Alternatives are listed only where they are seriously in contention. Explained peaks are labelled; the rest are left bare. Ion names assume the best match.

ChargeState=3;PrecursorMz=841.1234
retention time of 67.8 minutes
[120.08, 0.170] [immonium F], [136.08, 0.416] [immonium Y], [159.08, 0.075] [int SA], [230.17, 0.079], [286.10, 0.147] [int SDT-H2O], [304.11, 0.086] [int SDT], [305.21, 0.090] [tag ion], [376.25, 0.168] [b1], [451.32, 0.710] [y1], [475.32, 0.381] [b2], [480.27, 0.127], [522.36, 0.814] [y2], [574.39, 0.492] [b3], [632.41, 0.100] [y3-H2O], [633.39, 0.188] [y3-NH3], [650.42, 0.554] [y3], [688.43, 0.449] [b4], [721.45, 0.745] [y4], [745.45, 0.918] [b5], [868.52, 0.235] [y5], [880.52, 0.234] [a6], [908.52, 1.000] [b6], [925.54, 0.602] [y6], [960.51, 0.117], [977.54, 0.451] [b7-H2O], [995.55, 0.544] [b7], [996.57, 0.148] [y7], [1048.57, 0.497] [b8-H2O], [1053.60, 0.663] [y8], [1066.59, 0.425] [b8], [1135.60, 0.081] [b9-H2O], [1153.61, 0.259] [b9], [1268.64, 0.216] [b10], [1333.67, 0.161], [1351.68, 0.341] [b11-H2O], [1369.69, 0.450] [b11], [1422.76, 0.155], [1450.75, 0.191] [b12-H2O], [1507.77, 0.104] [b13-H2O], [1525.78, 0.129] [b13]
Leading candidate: [+304.2071]-AVVNGYSASDTVGAGFAQAK[+304.2071] [99%]
Theoretical neutral mass: 2520.3469 Da
Matched intensity: 95%
Cleavages seen: 19 of 19
Protein match: Heat shock 70 kDa protein 12A (Hspa12a, A0A8I6A691)
Residues: 277-296
Taxon: Rattus norvegicus
Residues the ladder does not order: none

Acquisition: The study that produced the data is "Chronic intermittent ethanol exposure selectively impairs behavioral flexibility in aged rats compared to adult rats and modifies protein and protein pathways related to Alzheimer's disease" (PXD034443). Sampled organism(s): Rattus norvegicus. Recorded for this sample: material: hippocampus; time: aged (70 weeks old at start); tmt mix: ethanol gavage and water gavage rats; fraction: 6. Digestion enzyme: trypsin. Spectra from Q Exactive HF.